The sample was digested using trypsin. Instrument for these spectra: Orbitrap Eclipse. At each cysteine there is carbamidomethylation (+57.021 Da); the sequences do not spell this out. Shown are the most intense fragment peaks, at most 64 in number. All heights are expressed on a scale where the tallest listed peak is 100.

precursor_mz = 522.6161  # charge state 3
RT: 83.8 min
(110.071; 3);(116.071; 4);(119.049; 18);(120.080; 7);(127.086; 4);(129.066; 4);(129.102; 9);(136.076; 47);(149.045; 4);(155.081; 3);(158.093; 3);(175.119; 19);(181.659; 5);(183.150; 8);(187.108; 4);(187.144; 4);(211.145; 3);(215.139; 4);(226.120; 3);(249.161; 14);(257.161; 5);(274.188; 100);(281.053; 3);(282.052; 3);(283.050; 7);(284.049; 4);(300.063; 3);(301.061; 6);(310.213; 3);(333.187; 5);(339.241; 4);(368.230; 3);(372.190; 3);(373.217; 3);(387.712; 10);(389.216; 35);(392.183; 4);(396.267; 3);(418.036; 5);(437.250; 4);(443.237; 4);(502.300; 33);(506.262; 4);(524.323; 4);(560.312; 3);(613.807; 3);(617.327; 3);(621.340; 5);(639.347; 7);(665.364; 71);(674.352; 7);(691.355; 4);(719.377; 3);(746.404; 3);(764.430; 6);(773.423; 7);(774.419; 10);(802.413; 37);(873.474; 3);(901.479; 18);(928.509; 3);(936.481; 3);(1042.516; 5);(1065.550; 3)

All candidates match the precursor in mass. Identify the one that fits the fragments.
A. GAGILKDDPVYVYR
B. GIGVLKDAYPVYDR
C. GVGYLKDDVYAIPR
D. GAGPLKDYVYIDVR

It is D, GAGPLKDYVYIDVR.

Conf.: secure, 99%
Labelled peaks: 127.086 (internal GP-28) | 129.066 (b_2) | 136.076 (imm(Y)) | 155.081 (internal GP) | 158.093 (a_3) | 175.119 (y_1) | 183.150 (internal PL-28) | 211.145 (internal PL) | 226.120 (internal AGP) | 257.161 (y_2-17) | 274.188 (y_2) | 333.187 (y_5^2+) | 339.241 (internal PLK) | 372.190 (y_3-17) | 389.216 (y_3) | 392.183 (internal YID) | 502.300 (y_4) | 506.262 (internal KDYV) | 524.323 (b_6) | 617.327 (internal PLKDY) | 621.340 (b_7-18) | 639.347 (b_7) | 665.364 (y_5) | 746.404 (y_13-17^2+) | 764.430 (y_6) | 774.419 (a_8) | 802.413 (b_8) | 901.479 (b_9) | 1042.516 (y_8)